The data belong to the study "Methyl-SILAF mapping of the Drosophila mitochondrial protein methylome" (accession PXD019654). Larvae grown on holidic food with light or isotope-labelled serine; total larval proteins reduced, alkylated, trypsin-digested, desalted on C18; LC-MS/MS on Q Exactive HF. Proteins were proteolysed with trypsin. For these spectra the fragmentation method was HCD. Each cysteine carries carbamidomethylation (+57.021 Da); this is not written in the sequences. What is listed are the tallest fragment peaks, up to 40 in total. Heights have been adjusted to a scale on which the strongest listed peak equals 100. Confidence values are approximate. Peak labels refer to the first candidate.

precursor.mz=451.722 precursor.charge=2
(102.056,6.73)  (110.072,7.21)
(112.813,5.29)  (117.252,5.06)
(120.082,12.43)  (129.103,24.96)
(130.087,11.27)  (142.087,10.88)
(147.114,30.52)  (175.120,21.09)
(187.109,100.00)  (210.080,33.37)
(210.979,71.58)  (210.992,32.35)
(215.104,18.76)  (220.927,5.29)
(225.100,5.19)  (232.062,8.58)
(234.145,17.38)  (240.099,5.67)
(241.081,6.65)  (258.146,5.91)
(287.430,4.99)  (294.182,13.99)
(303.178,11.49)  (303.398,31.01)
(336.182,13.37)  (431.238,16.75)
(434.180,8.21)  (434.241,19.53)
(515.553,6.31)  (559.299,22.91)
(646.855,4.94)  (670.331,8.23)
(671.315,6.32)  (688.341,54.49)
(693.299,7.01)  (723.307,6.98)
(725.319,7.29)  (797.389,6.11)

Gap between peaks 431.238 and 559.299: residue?
Peak-to-peak difference 128.061; matches glutamine (Q), residue mass 128.059.

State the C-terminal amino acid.
Arginine, written R.

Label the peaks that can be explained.
y1 +R (175.120), y2 +Q (303.178), y3 +Q (431.238), y4 +Q (559.299), y5 +E (688.341), b2 +DV (215.104), y5-H2O (670.331), y5-NH3 (671.315), a2 (187.109), Imm-E (102.056)

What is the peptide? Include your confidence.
{"DVEQQQR": "firm"}

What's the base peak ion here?
The peak at m/z 187.109 is a2: the first 2 residues (DV), charge 1+, minus CO.

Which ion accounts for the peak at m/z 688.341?
m/z 688.341: y5, the last 5 residues (EQQQR), charge 1+.

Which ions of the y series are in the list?
y1, y2, y3, y4 and y5.